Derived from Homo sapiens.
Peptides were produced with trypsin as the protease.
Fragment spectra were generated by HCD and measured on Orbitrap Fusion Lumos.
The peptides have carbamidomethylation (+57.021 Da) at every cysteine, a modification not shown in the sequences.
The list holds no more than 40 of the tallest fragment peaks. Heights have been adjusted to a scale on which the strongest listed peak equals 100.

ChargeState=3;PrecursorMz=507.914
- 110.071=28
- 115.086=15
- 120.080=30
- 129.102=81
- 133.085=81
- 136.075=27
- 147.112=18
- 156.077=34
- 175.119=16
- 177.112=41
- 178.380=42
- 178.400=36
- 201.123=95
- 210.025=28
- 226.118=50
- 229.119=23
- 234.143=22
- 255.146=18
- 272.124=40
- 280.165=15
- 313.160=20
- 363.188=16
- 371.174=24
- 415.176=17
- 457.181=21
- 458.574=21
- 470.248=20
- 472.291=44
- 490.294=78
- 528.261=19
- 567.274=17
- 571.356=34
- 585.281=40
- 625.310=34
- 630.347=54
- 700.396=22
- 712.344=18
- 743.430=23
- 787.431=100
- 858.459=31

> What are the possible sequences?
KHGFDPQSPLCVH, probability 0.99

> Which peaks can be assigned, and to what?
156.08: y1
255.15: y2
415.18: y3
528.26: y4
625.31: y5
313.16: y5^2+
712.34: y6
470.25: b4
585.28: b5
567.27: b5-H2O
371.17: internal PLC
457.18: internal HGFD
110.07: immonium H
120.08: immonium F

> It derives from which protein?
Protein CREG1 (CREG1, O75629), residues 137 to 149.

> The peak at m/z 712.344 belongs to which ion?
Peak at m/z 712.344, assigned y6: the last 6 residues (SPLCVH), charge 1+.